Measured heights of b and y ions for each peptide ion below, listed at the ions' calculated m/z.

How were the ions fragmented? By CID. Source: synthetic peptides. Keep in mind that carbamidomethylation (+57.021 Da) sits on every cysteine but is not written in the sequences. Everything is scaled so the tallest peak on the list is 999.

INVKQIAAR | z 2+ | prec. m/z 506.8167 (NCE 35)
    175.119	91 "y1"
    228.134	626 "b2"
    228.152	626 "b4++"
    246.156	71 "y2"
    279.672	2 "y5++"
    292.182	6 "b5++"
    317.193	220 "y3"
    327.203	199 "b3"
    343.719	150 "y6++"
    384.242	28 "b7++"
    393.253	429 "y7++"
    419.761	52 "b8++"
    430.277	388 "y4"
    450.275	724 "y8++"
    455.298	78 "b4"
    558.336	999 "y5"
    583.356	180 "b5"
    686.431	803 "y6"
    696.440	104 "b6"
    767.477	77 "b7"
    785.499	457 "y7"
    838.515	89 "b8"
    899.542	39 "y8"

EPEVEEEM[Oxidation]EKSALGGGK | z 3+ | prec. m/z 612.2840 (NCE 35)
    204.134	3 "y2"
    216.134	1 "y5++"
    227.103	1 "b2"
    251.653	1 "y6++"
    261.156	4 "y3"
    295.169	3 "y7++"
    318.177	32 "y4"
    356.145	2 "b3"
    359.216	15 "y8++"
    423.738	14 "y9++"
    431.261	51 "y5"
    455.214	1 "b4"
    497.255	66 "y10++"
    502.298	14 "y6"
    561.777	113 "y11++"
    584.256	7 "b5"
    589.330	30 "y7"
    626.298	282 "y12++"
    667.277	1 "b11++"
    690.819	999 "y13++"
    702.795	1 "b12++"
    713.299	2 "b6"
    717.425	4 "y8"
    740.353	116 "y14++"
    787.848	2 "b14++"
    804.875	89 "y15++"
    846.468	2 "y9"
    989.377	2 "b8"
    1118.419	1 "b9"

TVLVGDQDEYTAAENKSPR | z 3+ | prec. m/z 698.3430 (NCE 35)
    201.123	19 "b2"
    244.153	1 "y4++"
    272.172	2 "y2"
    301.174	3 "y5++"
    314.207	90 "b3"
    359.204	6 "y3"
    401.214	4 "y7++"
    413.276	52 "b4"
    436.733	3 "y8++"
    470.297	9 "b5"
    487.257	3 "y9++"
    487.299	3 "y4"
    585.324	9 "b6"
    601.342	4 "y5"
    633.310	18 "y11++"
    690.823	17 "y12++"
    713.383	5 "b7"
    730.384	3 "y6"
    754.852	38 "y13++"
    801.421	3 "y7"
    812.366	108 "y14++"
    828.410	6 "b8"
    840.877	999 "y15++"
    872.458	4 "y8"
    890.411	560 "y16++"
    911.429	5 "b17++"
    946.953	867 "y17++"
    957.452	3 "b9"
    973.506	4 "y9"
    996.487	4 "y18++"
    1120.516	1 "b10"
    1136.569	1 "y10"
    1221.563	2 "b11"
    1265.612	2 "y11"
    1292.600	1 "b12"
    1363.638	1 "b13"

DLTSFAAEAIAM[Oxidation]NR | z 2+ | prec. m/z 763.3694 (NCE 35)
    229.118	7 "b2"
    289.162	139 "y2"
    330.166	24 "b3"
    417.198	16 "b4"
    436.197	452 "y3"
    446.221	3 "y8++"
    507.234	999 "y4"
    555.274	3 "y10++"
    564.266	48 "b5"
    620.318	400 "y5"
    635.304	142 "b6"
    649.314	64 "y12++"
    691.356	351 "y6"
    706.341	141 "b7"
    820.398	293 "y7"
    835.383	145 "b8"
    891.435	333 "y8"
    906.420	314 "b9"
    962.472	316 "y9"
    1019.504	526 "b10"
    1090.542	335 "b11"
    1109.541	87 "y10"
    1196.573	55 "y11"
    1237.577	137 "b12"
    1297.620	9 "y12"
    1351.620	42 "b13"

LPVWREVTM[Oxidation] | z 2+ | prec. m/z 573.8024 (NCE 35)
    166.053	26 "y1"
    211.144	69 "b2"
    267.101	161 "y2"
    310.213	53 "b3"
    326.160	1 "y5++"
    366.169	11 "y3"
    391.221	4 "b6++"
    419.200	6 "y6++"
    440.756	15 "b7++"
    468.734	119 "y7++"
    491.279	32 "b8++"
    495.212	18 "y4"
    496.292	36 "b4"
    517.260	999 "y8++"
    651.313	134 "y5"
    652.393	61 "b5"
    781.436	27 "b6"
    837.392	350 "y6"
    880.504	225 "b7"
    936.461	242 "y7"
    981.552	134 "b8"
    1033.514	54 "y8"

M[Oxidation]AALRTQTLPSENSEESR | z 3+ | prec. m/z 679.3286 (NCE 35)
    219.080	30 "b2"
    262.151	36 "y2"
    280.155	3 "b5++"
    290.117	25 "b3"
    304.138	3 "y5++"
    330.679	2 "b6++"
    361.159	5 "y6++"
    391.194	21 "y3"
    394.708	47 "b7++"
    403.201	15 "b4"
    445.232	251 "b8++"
    501.774	493 "b9++"
    517.723	761 "y9++"
    520.236	49 "y4"
    550.300	40 "b10++"
    559.302	29 "b5"
    574.265	95 "y10++"
    593.816	25 "b11++"
    607.268	58 "y5"
    624.789	18 "y11++"
    658.337	216 "b12++"
    660.350	30 "b6"
    688.818	8 "y12++"
    715.359	24 "b13++"
    721.311	84 "y6"
    739.342	18 "y13++"
    758.875	16 "b14++"
    788.408	43 "b7"
    817.392	59 "y14++"
    823.396	17 "b15++"
    850.354	51 "y7"
    873.935	92 "y15++"
    887.917	24 "b16++"
    889.456	134 "b8"
    909.453	140 "y16++"
    931.433	28 "b17++"
    937.386	57 "y8"
    944.972	19 "y17++"
    1002.540	479 "b9"
    1034.438	999 "y9"
    1099.593	5 "b10"
    1147.523	22 "y10"
    1186.625	3 "b11"
    1248.570	7 "y11"
    1315.667	1 "b12"

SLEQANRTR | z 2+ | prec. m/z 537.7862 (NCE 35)
    175.119	70 "y1"
    201.123	77 "b2"
    273.659	8 "y4++"
    276.167	77 "y2"
    309.178	22 "y5++"
    330.166	36 "b3"
    373.207	398 "y6++"
    400.206	47 "b7++"
    432.268	49 "y3"
    437.728	108 "y7++"
    450.730	81 "b8++"
    458.225	58 "b4"
    494.270	80 "y8++"
    529.262	999 "b5"
    546.311	22 "y4"
    617.348	44 "y5"
    643.305	23 "b6"
    745.406	27 "y6"
    799.406	98 "b7"
    874.449	21 "y7"
    900.453	113 "b8"

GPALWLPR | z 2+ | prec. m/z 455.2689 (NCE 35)
    155.081	49 "b2"
    175.119	13 "y1"
    226.119	130 "b3"
    272.172	215 "y2"
    286.171	7 "y4++"
    339.203	348 "b4"
    342.713	10 "y5++"
    378.232	17 "y6++"
    385.256	390 "y3"
    426.758	31 "y7++"
    525.282	270 "b5"
    571.335	999 "y4"
    638.366	195 "b6"
    684.419	204 "y5"
    735.419	12 "b7"
    755.456	118 "y6"
    852.509	1 "y7"

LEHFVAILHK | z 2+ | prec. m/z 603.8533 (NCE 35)
    243.134	37 "b2"
    284.172	42 "y2"
    291.192	2 "y5++"
    349.187	7 "b6++"
    380.193	119 "b3"
    397.256	108 "y3"
    414.261	19 "y7++"
    462.271	16 "b8++"
    482.790	999 "y8++"
    510.340	191 "y4"
    527.261	70 "b4"
    530.801	88 "b9++"
    547.311	216 "y9++"
    581.377	208 "y5"
    626.330	111 "b5"
    680.445	232 "y6"
    697.367	87 "b6"
    810.451	135 "b7"
    827.514	277 "y7"
    923.535	127 "b8"
    964.573	77 "y8"
    1060.594	92 "b9"
    1093.615	20 "y9"

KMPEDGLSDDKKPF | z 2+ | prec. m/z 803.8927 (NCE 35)
    260.143	17 "b2"
    263.139	326 "y2"
    357.195	1 "b3"
    386.189	1 "b7++"
    391.234	101 "y3"
    475.253	1 "y8++"
    486.238	21 "b4"
    487.218	10 "b9++"
    503.764	9 "y9++"
    519.329	223 "y4"
    561.277	20 "y10++"
    601.265	292 "b5"
    608.779	25 "b11++"
    625.799	15 "y11++"
    634.356	99 "y5"
    658.286	14 "b6"
    672.827	410 "b12++"
    674.325	999 "y12++"
    721.353	148 "b13++"
    739.845	409 "y13++"
    749.383	29 "y6"
    771.371	82 "b7"
    836.415	59 "y7"
    858.403	20 "b8"
    949.499	9 "y8"
    973.430	182 "b9"
    1006.520	364 "y9"
    1088.456	444 "b10"
    1121.547	61 "y10"
    1216.551	285 "b11"
    1250.590	14 "y11"
    1344.646	639 "b12"
    1347.643	241 "y12"
    1478.683	26 "y13"

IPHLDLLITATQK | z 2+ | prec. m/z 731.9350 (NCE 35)
    211.144	2 "b2"
    275.171	4 "y2"
    331.198	1 "y6++"
    345.203	5 "b6++"
    348.203	20 "b3"
    376.219	17 "y3"
    444.282	1 "y8++"
    447.256	15 "y4"
    458.287	2 "b8++"
    461.287	11 "b4"
    548.304	49 "y5"
    558.337	13 "y10++"
    576.314	14 "b5"
    626.867	999 "y11++"
    658.882	10 "b12++"
    661.388	53 "y6"
    675.393	161 "y12++"
    689.398	45 "b6"
    774.472	45 "y7"
    802.482	34 "b7"
    887.556	47 "y8"
    915.566	27 "b8"
    1002.583	127 "y9"
    1016.614	21 "b9"
    1087.651	11 "b10"
    1115.667	71 "y10"
    1188.699	8 "b11"
    1252.726	29 "y11"
    1316.757	4 "b12"
    1349.779	4 "y12"

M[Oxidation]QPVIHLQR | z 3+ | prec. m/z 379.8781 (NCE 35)
    152.092	1 "y2++"
    175.119	6 "y1"
    208.634	2 "y3++"
    276.101	98 "b2"
    277.164	55 "y4++"
    303.178	18 "y2"
    333.706	26 "y5++"
    361.686	29 "b6++"
    373.154	5 "b3"
    383.240	8 "y6++"
    416.262	53 "y3"
    418.228	5 "b7++"
    431.767	999 "y7++"
    472.222	6 "b4"
    482.258	4 "b8++"
    495.796	10 "y8++"
    553.320	28 "y4"
    585.307	10 "b5"
    666.405	29 "y5"
    722.365	1 "b6"
    765.473	2 "y6"
    862.526	1 "y7"

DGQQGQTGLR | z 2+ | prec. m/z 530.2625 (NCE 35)
    173.056	35 "b2"
    175.119	143 "y1"
    288.203	118 "y2"
    301.114	206 "b3"
    345.224	365 "y3"
    380.209	67 "y7++"
    429.173	326 "b4"
    444.238	203 "y8++"
    446.272	500 "y4"
    472.749	108 "y9++"
    486.194	214 "b5"
    574.331	174 "y5"
    614.253	179 "b6"
    631.352	999 "y6"
    715.301	138 "b7"
    759.411	516 "y7"
    772.322	40 "b8"
    885.406	110 "b9"
    887.469	36 "y8"